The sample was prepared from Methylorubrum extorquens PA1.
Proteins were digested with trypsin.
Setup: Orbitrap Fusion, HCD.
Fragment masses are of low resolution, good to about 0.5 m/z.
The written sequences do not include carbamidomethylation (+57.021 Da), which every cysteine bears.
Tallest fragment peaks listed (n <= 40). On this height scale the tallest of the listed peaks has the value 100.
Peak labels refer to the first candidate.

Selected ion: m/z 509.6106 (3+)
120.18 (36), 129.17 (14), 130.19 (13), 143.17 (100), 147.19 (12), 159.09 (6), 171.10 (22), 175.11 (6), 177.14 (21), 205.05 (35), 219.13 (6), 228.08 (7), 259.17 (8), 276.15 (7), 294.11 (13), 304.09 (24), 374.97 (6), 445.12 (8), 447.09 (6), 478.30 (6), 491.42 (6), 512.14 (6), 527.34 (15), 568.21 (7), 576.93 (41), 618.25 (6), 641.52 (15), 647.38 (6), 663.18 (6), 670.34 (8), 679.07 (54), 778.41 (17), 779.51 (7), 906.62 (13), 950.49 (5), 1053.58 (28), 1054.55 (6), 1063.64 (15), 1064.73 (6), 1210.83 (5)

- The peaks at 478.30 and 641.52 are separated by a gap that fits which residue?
  The match is tyrosine (Y): gap 163.22, residue mass 163.06.

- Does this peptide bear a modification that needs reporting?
  No modification to report.

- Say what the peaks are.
  * 147.19 = y1
* 294.11 = y2
* 478.30 = y4
* 641.52 = y5
* 778.41 = y6
* 906.62 = y7
* 1053.58 = y8
* 527.34 = y8++
* 576.93 = y9++
* 679.07 = y11++
* 171.10 = b2
* 228.08 = b3
* 129.17 = y1-H2O
* 276.15 = y2-H2O
* 143.17 = a2
* 120.18 = imm(F)
* 779.51 = y6 iso1
* 1054.55 = y8 iso1

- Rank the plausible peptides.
  #1 AVGFVFQHYALFK, probability 0.99